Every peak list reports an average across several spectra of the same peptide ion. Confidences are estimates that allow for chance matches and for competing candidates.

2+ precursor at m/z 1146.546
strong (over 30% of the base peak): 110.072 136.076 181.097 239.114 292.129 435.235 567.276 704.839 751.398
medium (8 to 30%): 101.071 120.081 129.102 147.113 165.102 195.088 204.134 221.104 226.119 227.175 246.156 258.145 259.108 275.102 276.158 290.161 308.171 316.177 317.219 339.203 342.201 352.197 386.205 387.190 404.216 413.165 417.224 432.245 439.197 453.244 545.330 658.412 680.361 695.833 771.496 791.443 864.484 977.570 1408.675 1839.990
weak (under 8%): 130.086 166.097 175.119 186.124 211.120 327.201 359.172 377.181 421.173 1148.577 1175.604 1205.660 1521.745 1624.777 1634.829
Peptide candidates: {"YQFQTGSDC(cam)EVILALYQEK": 0.99}
Mods: carbamidomethylation on C9 | Intensity explained: 43% | Bond coverage: 11 of 18 | From protein: Asparagine synthetase B [glutamine-hydrolyzing] (asnB, P22106) | Protein positions: 92-110 | Organism: Escherichia coli | Order not shown by the fragments: Y1-Q2, Q4-T5, G6-C9, E10-V11, L15-Y16
Fragment annotation:
mz,ion
101.071,imm. Q
120.081,imm. F
129.102,y1-H2O
130.086,y1-NH3
136.076,imm. Y
147.113,y1
227.175,int(IL)
258.145,y2-H2O
275.102,b2-NH3
276.158,y2
292.129,b2
342.201,int(EVI)
359.172,int(FQT-H2O)
377.181,int(FQT)
386.205,y3-H2O
387.190,y3-NH3
404.216,y3
421.173,int(YQE)
439.197,b3
680.361,y5
751.398,y6
864.484,y7
977.570,y8
1205.660,y10
1624.777,y14

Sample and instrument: The sample under study is from Escherichia coli. Fragmented by HCD.